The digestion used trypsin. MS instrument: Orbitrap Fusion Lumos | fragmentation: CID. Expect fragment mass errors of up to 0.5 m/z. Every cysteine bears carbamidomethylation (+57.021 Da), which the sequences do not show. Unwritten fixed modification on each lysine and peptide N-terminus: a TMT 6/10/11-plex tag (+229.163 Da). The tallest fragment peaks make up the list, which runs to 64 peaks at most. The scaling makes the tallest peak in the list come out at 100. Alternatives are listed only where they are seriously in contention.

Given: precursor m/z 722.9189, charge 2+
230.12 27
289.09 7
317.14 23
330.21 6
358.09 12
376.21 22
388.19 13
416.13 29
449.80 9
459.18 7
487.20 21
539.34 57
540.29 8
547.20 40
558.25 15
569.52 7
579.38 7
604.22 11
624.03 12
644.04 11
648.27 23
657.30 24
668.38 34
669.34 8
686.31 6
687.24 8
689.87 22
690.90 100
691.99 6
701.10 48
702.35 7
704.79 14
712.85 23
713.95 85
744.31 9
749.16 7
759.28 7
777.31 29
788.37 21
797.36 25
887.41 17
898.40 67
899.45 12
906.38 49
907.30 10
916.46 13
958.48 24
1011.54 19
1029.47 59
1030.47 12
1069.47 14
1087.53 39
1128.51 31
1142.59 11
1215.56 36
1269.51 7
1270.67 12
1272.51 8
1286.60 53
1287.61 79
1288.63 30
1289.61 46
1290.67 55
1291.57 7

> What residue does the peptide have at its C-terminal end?
Arginine (R)

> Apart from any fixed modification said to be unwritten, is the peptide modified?
No.

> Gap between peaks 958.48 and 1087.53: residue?
The spacing of 129.05 matches glutamate (E), whose residue mass is 129.04.

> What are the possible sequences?
QEAVSATIIQR (0.99)

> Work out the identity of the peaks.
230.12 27 unassigned
289.09 7 unassigned
317.14 23 unassigned
330.21 6 a(1)+
358.09 12 b(1)+
376.21 22 unassigned
388.19 13 unassigned
416.13 29 y(3)+
449.80 9 unassigned
459.18 7 a(2)+
487.20 21 b(2)+
539.34 57 unassigned
540.29 8 unassigned
547.20 40 unassigned
558.25 15 b(3)+
569.52 7 unassigned
579.38 7 unassigned
604.22 11 unassigned
624.03 12 unassigned
644.04 11 unassigned
648.27 23 unassigned
657.30 24 b(4)+
668.38 34 unassigned
669.34 8 unassigned
686.31 6 unassigned
687.24 8 unassigned
689.87 22 unassigned
690.90 100 unassigned
691.99 6 unassigned
701.10 48 unassigned
702.35 7 unassigned
704.79 14 unassigned
712.85 23 unassigned
713.95 85 prec-H2O++
744.31 9 b(5)+
749.16 7 unassigned
759.28 7 unassigned
777.31 29 unassigned
788.37 21 y(7)+
797.36 25 b(6)-H2O+
887.41 17 y(8)+
898.40 67 b(7)-H2O+
899.45 12 b(7)-H2O+ isotope
906.38 49 unassigned
907.30 10 unassigned
916.46 13 b(7)+
958.48 24 y(9)+
1011.54 19 b(8)-H2O+
1029.47 59 b(8)+
1030.47 12 b(8)+ isotope
1069.47 14 unassigned
1087.53 39 y(10)+
1128.51 31 unassigned
1142.59 11 b(9)+
1215.56 36 unassigned
1269.51 7 unassigned
1270.67 12 b(10)+
1272.51 8 unassigned
1286.60 53 unassigned
1287.61 79 unassigned
1288.63 30 unassigned
1289.61 46 unassigned
1290.67 55 unassigned
1291.57 7 unassigned

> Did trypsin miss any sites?
Missed sites: 0.

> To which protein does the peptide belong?
Sodium channel protein type 7 subunit alpha (Scn7a, B1AYL1), residues 1624 to 1634.

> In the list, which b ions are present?
b1, b2, b3, b4, b5, b7, b8, b9 and b10.

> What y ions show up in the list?
y3, y7, y8, y9 and y10.